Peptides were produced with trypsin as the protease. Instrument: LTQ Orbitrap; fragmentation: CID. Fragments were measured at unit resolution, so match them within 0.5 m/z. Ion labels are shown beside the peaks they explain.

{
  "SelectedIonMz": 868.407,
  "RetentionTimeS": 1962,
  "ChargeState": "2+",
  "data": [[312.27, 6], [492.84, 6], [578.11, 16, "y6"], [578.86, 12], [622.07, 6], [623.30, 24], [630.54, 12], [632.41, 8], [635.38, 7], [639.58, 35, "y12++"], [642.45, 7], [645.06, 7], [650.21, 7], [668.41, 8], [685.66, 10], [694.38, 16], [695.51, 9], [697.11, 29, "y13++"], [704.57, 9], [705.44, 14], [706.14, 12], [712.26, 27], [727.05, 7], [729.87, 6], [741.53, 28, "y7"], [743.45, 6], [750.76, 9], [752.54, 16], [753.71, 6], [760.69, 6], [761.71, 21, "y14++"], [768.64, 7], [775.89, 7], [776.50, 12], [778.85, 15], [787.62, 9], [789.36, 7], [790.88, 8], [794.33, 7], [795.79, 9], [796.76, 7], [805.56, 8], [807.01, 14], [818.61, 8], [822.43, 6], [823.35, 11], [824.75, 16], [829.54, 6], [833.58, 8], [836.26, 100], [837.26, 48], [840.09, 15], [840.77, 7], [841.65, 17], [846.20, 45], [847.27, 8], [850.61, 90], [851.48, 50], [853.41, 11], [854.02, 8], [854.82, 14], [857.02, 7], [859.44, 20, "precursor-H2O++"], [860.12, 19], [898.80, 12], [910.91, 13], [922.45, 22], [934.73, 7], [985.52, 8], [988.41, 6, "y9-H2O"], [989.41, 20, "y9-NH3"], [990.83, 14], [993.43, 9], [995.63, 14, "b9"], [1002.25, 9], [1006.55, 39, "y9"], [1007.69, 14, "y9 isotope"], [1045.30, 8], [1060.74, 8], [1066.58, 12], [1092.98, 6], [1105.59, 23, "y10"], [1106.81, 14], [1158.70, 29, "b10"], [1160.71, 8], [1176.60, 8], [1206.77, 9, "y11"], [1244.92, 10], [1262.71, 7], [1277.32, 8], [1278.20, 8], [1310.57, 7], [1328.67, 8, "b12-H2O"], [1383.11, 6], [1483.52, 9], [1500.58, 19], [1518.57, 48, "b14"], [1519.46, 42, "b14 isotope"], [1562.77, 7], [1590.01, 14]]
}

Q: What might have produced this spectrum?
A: TLEDATVQHYSTGDAK
Certainty: 0.99

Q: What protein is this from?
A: NOT1 (Tb10.70.6450, Q38C90), residues 1420 to 1435.

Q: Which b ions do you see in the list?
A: b9, b10 and b14.